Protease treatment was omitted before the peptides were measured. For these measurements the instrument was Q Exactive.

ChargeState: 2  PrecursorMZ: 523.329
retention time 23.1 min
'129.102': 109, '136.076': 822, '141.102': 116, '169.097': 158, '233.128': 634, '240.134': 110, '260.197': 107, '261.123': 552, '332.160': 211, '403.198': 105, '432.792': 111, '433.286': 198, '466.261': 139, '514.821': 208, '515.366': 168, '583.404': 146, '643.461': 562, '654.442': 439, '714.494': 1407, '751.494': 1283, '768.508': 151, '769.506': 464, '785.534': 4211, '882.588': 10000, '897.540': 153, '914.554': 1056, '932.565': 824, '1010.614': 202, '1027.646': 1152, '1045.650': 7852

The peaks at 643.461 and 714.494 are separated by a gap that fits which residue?
The gap is 71.033, which matches alanine (A), residue mass 71.037.

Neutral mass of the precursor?
1044.643 Da. Working: subtract the proton mass 1.00728 from the m/z, then multiply by 2.

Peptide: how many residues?
9 residues.

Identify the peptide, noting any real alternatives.
YPAAKRVKL
Estimated confidence: 99%

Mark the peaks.
260.20 y2
515.37 y4
643.46 y5
714.49 y6
785.53 y7
882.59 y8
261.12 b2
332.16 b3
403.20 b4
914.55 b8
768.51 y7-NH3
433.29 y8-NH3²⁺
233.13 a2
1045.65 prec
141.10 internal PA-CO
169.10 internal PA
240.13 internal PAA
136.08 imm(Y)

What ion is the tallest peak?
m/z 882.588 is assigned as y8, that is, the last 8 residues (PAAKRVKL), charge 1+.

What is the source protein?
Myc proto-oncogene protein (MYC, P01106), residues 334 to 342.

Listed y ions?
y2, y4, y5, y6, y7 and y8.